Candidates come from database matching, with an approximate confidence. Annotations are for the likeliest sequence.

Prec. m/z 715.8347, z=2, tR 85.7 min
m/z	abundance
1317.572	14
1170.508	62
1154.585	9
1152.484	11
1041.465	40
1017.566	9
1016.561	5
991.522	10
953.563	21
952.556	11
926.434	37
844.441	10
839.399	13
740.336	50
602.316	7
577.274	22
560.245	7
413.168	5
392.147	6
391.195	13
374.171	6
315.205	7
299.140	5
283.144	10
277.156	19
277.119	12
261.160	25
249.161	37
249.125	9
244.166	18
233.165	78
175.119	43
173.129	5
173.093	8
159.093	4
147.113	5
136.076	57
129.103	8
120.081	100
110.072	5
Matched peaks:
175.119	y_1
391.195	y_3
577.274	y_4
740.336	y_5
839.399	y_6
926.434	y_7
1041.465	y_8
1170.508	y_9
1317.572	y_10
261.160	b_2
374.171	y_3-NH3
560.245	y_4-NH3
233.165	a_2
249.125	FE-CO internal
277.119	FE internal
392.147	FED internal
120.081	F immonium
136.076	Y immonium
159.093	W immonium
Proposed sequence: LFEDSVYWTDR
Confidence: high, 99%
Mods: none
Theoretical neutral mass: 1429.6514 Da
Precursor mass error: +2.4 ppm
Bonds covered: 9 of 10
Protein match: Low-density lipoprotein receptor-related protein 2 (LRP2, P98164)
Precursor neutral mass: 1429.655 Da
Order taken from the database: T9-D10

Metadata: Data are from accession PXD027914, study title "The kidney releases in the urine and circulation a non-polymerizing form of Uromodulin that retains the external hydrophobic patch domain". Sampled organism(s): Homo sapiens. Sample conditions: material: urine; method: Orbitrap Exploris 480, FAIMS 3 compensation voltages, 180 min gradient. The proteins underwent trypsin digestion. Fragmentation was carried out by HCD.